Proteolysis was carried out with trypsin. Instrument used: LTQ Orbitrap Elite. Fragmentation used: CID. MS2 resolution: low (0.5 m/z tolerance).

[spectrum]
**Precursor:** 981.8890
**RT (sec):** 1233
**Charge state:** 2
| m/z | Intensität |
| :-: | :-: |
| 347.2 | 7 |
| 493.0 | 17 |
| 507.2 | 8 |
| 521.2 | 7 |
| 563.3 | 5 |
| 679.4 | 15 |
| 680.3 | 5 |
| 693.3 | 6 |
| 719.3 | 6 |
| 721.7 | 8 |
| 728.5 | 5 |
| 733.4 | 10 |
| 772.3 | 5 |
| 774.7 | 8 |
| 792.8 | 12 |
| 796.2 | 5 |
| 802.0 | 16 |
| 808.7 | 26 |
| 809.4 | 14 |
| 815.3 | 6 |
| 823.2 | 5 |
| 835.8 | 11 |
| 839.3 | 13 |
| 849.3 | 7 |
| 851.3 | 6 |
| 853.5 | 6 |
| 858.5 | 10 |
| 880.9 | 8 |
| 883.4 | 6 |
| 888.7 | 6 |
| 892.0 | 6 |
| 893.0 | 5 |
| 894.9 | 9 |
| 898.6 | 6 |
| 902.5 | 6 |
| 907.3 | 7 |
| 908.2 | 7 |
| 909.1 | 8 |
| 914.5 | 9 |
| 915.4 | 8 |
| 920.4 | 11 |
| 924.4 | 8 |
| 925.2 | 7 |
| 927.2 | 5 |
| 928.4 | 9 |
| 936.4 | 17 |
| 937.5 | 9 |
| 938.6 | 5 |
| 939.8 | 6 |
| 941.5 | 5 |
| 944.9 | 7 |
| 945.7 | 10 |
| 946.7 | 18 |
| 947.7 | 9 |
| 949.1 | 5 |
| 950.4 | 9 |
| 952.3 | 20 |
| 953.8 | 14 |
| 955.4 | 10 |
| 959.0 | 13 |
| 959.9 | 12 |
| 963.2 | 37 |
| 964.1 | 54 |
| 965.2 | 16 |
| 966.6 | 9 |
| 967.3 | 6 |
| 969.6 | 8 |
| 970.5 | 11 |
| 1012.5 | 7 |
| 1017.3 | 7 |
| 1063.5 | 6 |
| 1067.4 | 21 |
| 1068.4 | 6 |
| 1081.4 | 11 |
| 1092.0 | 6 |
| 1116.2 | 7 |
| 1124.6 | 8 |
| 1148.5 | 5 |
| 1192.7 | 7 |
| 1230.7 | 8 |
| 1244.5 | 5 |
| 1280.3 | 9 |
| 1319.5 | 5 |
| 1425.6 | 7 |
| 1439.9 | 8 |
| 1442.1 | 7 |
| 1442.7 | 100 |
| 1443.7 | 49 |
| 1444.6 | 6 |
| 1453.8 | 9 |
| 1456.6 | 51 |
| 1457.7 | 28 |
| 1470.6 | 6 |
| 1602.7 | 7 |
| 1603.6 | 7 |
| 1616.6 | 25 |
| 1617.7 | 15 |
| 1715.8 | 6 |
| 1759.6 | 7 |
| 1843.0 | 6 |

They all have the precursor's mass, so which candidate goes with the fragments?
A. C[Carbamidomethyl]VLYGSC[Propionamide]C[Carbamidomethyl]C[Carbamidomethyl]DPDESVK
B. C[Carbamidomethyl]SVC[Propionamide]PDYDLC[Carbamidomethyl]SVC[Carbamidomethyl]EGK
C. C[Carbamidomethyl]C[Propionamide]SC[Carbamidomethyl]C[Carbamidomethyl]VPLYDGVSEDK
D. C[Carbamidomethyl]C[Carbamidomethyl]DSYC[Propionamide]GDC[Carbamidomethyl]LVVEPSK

B fits best.

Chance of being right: 0.90
Peaks accounted for: y6 at 679.4, y7 +C[Carbamidomethyl] at 839.3, y8 +L at 952.3, y9 +D at 1067.4, y10 +Y at 1230.7, y12 +PD at 1442.7, y12^2+ at 721.7, y13 +C[Propionamide] at 1616.6, y13^2+ at 808.7, y14 +V at 1715.8, y14^2+ at 858.5, b3 +C[Carbamidomethyl]SV at 347.2, b4 +C[Propionamide] at 521.2, b6 +PD at 733.4, b9 +YDL at 1124.6, b12 +C[Carbamidomethyl]SV at 1470.6, b14 +C[Carbamidomethyl]E at 1759.6, y12-NH3 at 1425.6, a13 at 1602.7, y4 or a4 at 493.0, y6 13C at 680.3, y9 13C at 1068.4, y12 13C at 1443.7, y13 13C at 1617.7